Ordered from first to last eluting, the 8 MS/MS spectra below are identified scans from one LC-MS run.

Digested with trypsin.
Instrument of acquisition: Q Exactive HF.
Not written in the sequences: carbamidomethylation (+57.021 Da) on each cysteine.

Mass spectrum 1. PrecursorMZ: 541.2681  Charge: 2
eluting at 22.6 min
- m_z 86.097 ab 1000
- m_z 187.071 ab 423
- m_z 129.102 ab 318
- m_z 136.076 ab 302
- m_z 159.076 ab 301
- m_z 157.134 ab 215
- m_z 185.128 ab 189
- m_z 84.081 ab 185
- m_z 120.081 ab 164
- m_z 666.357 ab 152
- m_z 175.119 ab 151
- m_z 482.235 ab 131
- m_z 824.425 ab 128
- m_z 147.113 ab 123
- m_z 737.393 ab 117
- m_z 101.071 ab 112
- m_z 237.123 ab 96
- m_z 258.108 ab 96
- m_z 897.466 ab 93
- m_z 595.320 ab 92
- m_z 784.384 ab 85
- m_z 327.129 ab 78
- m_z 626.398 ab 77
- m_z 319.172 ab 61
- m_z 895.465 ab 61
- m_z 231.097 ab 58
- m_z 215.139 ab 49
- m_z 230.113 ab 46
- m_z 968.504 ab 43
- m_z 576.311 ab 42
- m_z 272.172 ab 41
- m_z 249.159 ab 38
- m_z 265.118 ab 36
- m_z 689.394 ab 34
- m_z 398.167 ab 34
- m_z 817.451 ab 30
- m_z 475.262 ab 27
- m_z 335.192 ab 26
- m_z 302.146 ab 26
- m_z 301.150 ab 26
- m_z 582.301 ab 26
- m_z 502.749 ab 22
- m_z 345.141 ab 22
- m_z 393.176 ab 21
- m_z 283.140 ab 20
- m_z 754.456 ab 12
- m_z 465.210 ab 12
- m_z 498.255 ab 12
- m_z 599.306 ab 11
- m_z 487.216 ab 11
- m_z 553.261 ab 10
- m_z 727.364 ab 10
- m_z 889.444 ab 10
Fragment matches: y1 +R = 175.12, y3 +GS = 319.17, y4 +Y = 482.24, y5 +I = 595.32, y6 +A = 666.36, y7 +A = 737.39, y8 +S = 824.43, y9 +A = 895.47, b2 +DA = 187.07, b3 +A = 258.11, b4 +S = 345.14, b6 +AA = 487.22, y3-NH3 = 302.15, y4-NH3 = 465.21, b4-H2O = 327.13, b5-H2O = 398.17, a2 = 159.08, a3 = 230.11, AI-CO internal = 157.13, AI internal = 185.13, AASA internal = 301.15, imm L/I = 86.10, imm Y = 136.08
Candidate: DAASAAIYGSR (99%)
Error: +1.5 ppm | Bonds covered: 8 of 10 | Observed mass: 1080.522 Da | Order not shown by the fragments: D1-A2, G9-S10

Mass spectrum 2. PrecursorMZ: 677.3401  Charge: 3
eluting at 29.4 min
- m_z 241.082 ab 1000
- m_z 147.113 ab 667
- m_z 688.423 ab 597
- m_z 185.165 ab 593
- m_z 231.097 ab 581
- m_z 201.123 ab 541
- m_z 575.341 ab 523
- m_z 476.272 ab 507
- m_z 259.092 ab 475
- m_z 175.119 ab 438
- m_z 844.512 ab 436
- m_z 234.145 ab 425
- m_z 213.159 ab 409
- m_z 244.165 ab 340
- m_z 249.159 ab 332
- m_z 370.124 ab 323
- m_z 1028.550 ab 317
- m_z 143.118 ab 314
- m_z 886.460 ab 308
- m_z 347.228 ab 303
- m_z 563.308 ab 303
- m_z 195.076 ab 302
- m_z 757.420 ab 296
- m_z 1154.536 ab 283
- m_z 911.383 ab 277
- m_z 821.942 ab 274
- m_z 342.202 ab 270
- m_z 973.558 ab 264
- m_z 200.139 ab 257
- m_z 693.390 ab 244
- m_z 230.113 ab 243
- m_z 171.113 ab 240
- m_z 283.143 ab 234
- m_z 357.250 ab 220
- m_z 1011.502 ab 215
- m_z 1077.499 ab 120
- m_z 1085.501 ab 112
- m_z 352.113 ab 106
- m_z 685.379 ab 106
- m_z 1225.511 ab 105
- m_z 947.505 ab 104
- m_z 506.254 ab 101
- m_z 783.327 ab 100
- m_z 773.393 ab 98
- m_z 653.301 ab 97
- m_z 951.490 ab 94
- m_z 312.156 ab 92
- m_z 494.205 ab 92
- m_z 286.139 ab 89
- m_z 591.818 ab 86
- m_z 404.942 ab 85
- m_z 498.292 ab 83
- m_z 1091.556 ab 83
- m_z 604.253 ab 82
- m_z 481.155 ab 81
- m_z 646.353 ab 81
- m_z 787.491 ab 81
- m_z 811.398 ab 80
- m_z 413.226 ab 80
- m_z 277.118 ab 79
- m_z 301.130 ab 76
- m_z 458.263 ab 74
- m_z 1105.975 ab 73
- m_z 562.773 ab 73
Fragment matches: y1 +K = 147.11, y2 +S = 234.15, y3 +L = 347.23, y4 +E = 476.27, y5 +V = 575.34, y6 +I = 688.42, y7 +V = 787.49, y8 +G = 844.51, y9 +E = 973.56, y12++ +RQQ = 693.39, y13++ +Q = 757.42, y14++ +E = 821.94, y15++ +E = 886.46, b2 +EE = 259.09, y4-H2O = 458.26, b2-H2O = 241.08, b3-H2O = 370.12, b6-H2O = 783.33, b7-H2O = 911.38, b10-H2O = 1225.51, a2 = 231.10, VI-CO internal = 185.17, LS internal = 201.12, VI internal = 213.16, EGV internal = 286.14, IVE internal = 342.20, QRQ internal = 413.23
Candidate: EEEEQRQQEGVIVELSK (99%)
Error: +1.0 ppm | Bonds covered: 13 of 16 | Observed mass: 2028.998 Da | Order not shown by the fragments: R6-Q8

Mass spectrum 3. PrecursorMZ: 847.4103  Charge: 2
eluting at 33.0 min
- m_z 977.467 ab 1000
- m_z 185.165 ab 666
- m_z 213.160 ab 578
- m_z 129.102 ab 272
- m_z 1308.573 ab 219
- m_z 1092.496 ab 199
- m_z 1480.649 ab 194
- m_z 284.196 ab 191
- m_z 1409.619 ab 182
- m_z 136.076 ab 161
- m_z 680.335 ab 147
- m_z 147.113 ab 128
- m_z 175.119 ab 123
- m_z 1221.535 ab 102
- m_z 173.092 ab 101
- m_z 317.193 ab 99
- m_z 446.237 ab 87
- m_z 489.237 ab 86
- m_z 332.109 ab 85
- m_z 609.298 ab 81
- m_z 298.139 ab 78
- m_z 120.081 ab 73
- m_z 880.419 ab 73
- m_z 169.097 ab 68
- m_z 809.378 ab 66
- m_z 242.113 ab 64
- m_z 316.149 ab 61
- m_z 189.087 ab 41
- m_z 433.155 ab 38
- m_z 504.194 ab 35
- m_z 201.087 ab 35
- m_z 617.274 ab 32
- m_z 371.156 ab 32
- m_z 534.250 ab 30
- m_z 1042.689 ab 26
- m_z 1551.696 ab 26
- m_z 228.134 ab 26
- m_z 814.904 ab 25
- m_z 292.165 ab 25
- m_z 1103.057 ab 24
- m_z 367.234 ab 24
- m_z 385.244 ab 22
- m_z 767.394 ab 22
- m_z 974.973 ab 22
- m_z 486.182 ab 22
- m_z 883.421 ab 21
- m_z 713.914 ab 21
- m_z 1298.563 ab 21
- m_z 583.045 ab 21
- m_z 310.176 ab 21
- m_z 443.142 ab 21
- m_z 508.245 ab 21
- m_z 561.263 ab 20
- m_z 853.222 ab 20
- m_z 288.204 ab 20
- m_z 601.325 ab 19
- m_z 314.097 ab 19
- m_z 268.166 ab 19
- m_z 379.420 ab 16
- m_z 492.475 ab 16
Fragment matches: y1 +R = 175.12, y3 +AA = 317.19, y4 +E = 446.24, y5 +Y = 609.30, y6 +A = 680.34, y7 +E = 809.38, y8 +A = 880.42, y9 +P = 977.47, y9++ = 489.24, y10 +D = 1092.50, y11 +E = 1221.54, y12 +S = 1308.57, y13 +T = 1409.62, y14 +A = 1480.65, b2 +VI = 213.16, b3 +A = 284.20, b4 +T = 385.24, b4-H2O = 367.23, a2 = 185.17, PA internal = 169.10, AT internal = 173.09, TS internal = 189.09, AE internal = 201.09, PAE internal = 298.14, SED-H2O internal = 314.10, SED internal = 332.11, TSED internal = 433.16, imm Y = 136.08
Candidate: VIATSEDPAEAYEAAR selected as M+1 (99%)
Bonds covered: 13 of 15 | Observed mass: 1692.806 Da (M+1 peak) | Order not shown by the fragments: V1-I2

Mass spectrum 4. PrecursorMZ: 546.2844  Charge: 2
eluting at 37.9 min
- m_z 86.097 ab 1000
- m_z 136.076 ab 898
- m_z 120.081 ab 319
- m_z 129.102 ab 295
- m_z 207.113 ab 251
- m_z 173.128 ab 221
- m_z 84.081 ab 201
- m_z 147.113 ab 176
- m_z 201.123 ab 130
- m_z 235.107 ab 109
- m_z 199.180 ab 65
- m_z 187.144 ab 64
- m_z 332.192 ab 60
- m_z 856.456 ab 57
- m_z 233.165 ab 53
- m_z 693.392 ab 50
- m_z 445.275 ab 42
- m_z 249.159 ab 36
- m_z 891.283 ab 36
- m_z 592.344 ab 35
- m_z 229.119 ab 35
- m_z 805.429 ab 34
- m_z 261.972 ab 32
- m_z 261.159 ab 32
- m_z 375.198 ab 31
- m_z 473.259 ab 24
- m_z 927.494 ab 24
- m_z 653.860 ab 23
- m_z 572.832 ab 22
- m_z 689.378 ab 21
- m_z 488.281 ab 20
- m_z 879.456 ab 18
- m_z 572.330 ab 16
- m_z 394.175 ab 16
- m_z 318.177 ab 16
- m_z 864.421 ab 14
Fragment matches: y1 +K = 147.11, y3 +GQ = 332.19, y4 +L = 445.28, y5 +F = 592.34, y6 +T = 693.39, y7 +Y = 856.46, y8 +A = 927.49, b2 +YA = 235.11, y1-H2O = 129.10, a2 = 207.11, FL-CO internal = 233.17, FL internal = 261.16, imm K-NH3 = 84.08, imm L/I = 86.10, imm F = 120.08, imm Y = 136.08
Candidate: YAYTFLGQK selected as M+1 (99%)
Bonds covered: 7 of 8 | Observed mass: 1090.554 Da (M+1 peak) | Order not shown by the fragments: G7-Q8

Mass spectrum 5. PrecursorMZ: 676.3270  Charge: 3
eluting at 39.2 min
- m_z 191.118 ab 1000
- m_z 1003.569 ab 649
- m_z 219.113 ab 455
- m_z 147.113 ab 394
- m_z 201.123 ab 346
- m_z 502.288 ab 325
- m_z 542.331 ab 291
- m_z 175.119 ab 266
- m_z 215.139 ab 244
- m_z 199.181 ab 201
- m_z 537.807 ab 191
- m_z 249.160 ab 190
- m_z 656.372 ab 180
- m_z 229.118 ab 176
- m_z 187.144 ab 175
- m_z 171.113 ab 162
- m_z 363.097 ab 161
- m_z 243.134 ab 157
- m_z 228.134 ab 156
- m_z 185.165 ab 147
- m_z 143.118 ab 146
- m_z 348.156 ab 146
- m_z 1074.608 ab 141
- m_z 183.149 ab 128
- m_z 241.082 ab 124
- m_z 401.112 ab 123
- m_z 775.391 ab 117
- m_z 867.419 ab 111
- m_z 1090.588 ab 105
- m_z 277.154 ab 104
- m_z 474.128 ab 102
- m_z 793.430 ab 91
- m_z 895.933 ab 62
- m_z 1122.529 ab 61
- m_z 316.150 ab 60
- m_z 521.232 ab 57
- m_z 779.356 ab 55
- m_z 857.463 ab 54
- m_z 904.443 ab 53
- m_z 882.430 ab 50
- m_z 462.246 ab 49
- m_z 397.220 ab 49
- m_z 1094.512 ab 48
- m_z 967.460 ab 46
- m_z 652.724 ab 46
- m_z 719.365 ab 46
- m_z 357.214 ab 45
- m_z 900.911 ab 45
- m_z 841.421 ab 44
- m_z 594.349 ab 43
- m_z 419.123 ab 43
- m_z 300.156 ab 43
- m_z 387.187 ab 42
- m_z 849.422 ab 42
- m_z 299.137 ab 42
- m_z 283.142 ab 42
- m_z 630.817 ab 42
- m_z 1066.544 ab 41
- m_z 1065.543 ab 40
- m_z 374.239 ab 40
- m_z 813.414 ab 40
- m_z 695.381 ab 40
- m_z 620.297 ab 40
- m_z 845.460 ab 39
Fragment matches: y1 +K = 147.11, y3 +NL = 374.24, y5 +PA = 542.33, y6 +N = 656.37, y7 +H = 793.43, y7++ = 397.22, y9 +PL = 1003.57, y9++ = 502.29, y10 +A = 1074.61, y10++ = 537.81, y11++ +L = 594.35, y13++ +SD = 695.38, y14++ +C = 775.39, y16++ +EE = 904.44, b2 +AF = 219.11, b3 +E = 348.16, y3-NH3 = 357.21, a2 = 191.12, DL-CO internal = 201.12, NL internal = 228.13, DL internal = 229.12, NPA internal = 283.14, DLA internal = 300.16, SDL internal = 316.15, CSD internal = 363.10, SDLA internal = 387.19, EEC-H2O internal = 401.11, EEC internal = 419.12, PLHN internal = 462.25
Candidate: AFEECSDLAPLHNPANLK selected as M+1 (99%)
Bonds covered: 12 of 17 | Observed mass: 2025.959 Da (M+1 peak) | Order not shown by the fragments: A1-F2, S6-D7, P10-L11, P14-A15, N16-L17

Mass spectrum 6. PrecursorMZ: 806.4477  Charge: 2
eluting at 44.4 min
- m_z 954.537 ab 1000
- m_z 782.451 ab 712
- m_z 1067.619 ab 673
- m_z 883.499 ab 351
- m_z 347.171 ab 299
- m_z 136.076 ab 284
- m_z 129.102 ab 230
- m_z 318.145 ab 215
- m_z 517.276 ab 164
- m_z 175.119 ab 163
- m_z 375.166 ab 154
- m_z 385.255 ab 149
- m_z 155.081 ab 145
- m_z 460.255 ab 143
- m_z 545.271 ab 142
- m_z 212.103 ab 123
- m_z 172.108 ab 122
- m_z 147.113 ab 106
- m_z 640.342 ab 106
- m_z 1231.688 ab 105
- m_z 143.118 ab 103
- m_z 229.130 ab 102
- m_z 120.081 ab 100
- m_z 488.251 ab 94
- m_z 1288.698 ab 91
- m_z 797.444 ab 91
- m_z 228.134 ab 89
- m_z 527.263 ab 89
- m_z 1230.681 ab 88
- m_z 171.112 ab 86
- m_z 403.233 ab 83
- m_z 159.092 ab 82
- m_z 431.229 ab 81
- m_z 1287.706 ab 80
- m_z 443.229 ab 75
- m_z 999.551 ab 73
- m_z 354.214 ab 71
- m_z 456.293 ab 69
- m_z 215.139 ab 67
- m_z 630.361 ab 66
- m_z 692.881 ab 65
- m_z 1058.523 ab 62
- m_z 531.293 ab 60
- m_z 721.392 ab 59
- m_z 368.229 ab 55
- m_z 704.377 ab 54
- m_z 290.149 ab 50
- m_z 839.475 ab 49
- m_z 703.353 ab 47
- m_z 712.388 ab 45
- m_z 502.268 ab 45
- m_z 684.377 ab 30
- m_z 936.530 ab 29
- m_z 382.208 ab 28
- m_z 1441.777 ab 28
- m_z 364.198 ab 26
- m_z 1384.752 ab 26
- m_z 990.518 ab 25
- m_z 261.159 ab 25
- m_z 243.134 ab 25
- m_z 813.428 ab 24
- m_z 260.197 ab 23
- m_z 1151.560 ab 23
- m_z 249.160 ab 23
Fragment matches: y1 +R = 175.12, y3 +PL = 385.26, y4 +A = 456.29, y7 +PQT = 782.45, y8 +T = 883.50, y9 +A = 954.54, y10 +I = 1067.62, y11 +Y = 1230.68, y12 +G = 1287.71, y13 +P = 1384.75, y13++ = 692.88, y14 +G = 1441.78, y14++ = 721.39, b2 +GI = 171.11, b3 +G = 228.13, b5 +PG = 382.21, b6 +Y = 545.27, y3-NH3 = 368.23, y9-H2O = 936.53, y14-H2O++ = 712.39, b5-H2O = 364.20, b6-H2O = 527.26, b7-H2O = 640.34, a2 = 143.12, a5 = 354.21, a6 = 517.28, parent-H2O++ = 797.44, GP internal = 155.08, GPG internal = 212.10, PGY internal = 318.15, GPGY internal = 375.17, PGYI internal = 431.23, PGYIA internal = 502.27, imm Y = 136.08, y11 isotope = 1231.69
Candidate: GIGPGYIATPQTAPLR (99%)
Error: +1.7 ppm | Bonds covered: 11 of 15 | Observed mass: 1610.881 Da | Order not shown by the fragments: G1-I2, P10-T12, P14-L15

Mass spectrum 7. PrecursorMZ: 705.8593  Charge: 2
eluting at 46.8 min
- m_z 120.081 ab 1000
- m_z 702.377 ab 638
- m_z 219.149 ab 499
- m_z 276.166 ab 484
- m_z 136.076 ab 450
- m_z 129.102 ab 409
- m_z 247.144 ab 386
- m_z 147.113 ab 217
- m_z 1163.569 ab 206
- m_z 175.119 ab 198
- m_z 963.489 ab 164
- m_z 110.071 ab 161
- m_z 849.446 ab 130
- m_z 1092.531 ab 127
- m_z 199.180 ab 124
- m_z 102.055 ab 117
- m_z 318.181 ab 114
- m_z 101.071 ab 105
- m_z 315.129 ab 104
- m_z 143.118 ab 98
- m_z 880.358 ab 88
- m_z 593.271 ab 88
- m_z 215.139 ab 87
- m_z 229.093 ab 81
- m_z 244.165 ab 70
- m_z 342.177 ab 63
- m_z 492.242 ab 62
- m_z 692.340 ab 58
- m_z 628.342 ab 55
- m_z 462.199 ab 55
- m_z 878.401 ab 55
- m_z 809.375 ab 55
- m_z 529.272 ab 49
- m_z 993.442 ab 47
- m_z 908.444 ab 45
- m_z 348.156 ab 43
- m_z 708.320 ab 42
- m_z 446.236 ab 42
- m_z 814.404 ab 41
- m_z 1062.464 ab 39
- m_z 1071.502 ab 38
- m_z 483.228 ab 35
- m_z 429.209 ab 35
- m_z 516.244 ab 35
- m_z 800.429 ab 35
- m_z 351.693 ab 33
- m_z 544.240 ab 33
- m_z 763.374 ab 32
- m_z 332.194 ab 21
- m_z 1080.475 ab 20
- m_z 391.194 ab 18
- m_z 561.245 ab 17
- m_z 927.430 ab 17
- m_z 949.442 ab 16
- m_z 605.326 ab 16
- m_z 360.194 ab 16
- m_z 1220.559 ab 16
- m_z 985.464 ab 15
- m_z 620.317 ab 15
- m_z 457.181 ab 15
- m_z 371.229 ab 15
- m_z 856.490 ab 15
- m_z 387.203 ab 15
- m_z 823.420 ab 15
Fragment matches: y1 +R = 175.12, y2 +T = 276.17, y3 +D = 391.19, y4 +T = 492.24, y5 +I = 605.33, y6 +P = 702.38, y6++ = 351.69, y7 +F = 849.45, y8 +N = 963.49, y9 +E = 1092.53, y10 +A = 1163.57, b2 +VF = 247.14, b3 +A = 318.18, b4-H2O = 429.21, b5-NH3 = 544.24, a2 = 219.15, IT internal = 215.14, AEN internal = 315.13, FAE internal = 348.16, FAEN internal = 462.20, imm E = 102.06, imm F = 120.08
Candidate: VFAENFPITDTR selected as M+1 (99%)
Bonds covered: 10 of 11 | Observed mass: 1409.704 Da (M+1 peak) | Order not shown by the fragments: V1-F2

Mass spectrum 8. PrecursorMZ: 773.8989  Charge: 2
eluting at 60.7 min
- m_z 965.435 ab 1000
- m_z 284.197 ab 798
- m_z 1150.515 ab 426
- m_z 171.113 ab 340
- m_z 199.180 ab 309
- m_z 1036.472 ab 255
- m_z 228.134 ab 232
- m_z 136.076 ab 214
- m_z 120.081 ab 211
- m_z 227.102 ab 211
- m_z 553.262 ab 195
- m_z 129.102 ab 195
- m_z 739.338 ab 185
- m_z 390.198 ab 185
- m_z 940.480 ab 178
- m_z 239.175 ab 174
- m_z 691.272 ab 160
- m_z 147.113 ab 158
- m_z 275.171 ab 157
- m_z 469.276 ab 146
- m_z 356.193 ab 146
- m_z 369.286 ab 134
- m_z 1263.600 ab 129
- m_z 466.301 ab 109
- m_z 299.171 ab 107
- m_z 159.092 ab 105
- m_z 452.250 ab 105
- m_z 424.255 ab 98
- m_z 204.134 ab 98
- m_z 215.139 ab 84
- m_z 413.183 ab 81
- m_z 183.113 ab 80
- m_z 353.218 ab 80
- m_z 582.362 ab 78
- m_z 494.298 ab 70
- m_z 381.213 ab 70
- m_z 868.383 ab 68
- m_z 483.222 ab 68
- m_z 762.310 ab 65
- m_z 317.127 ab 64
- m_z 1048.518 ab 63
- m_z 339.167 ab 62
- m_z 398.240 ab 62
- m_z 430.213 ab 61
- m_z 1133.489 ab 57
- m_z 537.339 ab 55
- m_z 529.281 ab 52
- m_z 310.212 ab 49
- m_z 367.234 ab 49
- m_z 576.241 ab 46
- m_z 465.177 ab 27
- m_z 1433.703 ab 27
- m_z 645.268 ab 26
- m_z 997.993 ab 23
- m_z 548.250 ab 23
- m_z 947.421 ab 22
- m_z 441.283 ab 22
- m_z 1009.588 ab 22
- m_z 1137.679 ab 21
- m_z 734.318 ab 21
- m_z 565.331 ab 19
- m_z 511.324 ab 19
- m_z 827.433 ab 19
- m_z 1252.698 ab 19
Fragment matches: y1 +K = 147.11, y2 +G = 204.13, y3 +A = 275.17, y4 +D = 390.20, y5 +Y = 553.26, y6 +W = 739.34, y7 +Q(deam) = 868.38, y8 +P = 965.44, y8++ = 483.22, y9 +A = 1036.47, y10 +N = 1150.52, y11 +I = 1263.60, y13 +GI = 1433.70, b2 +IG = 171.11, b3 +I = 284.20, b5 +IN = 511.32, b6 +A = 582.36, y1-H2O = 129.10, y8-H2O = 947.42, y10-NH3 = 1133.49, b5-NH3 = 494.30, b6-NH3 = 565.33, PQ(deam) internal = 227.10, IN internal = 228.13, INA internal = 299.17, GIIN internal = 398.24, PQ(deam)W internal = 413.18, WYD internal = 465.18, PQ(deam)WY internal = 576.24, PQ(deam)WYD internal = 691.27, PQ(deam)WYDA internal = 762.31, imm Y = 136.08, imm W = 159.09
Candidate: IGIINAPQ(deam)WYDAGK (99%)
Error: +0.3 ppm | Bonds covered: 13 of 13 | Observed mass: 1545.783 Da | Order not shown by the fragments: none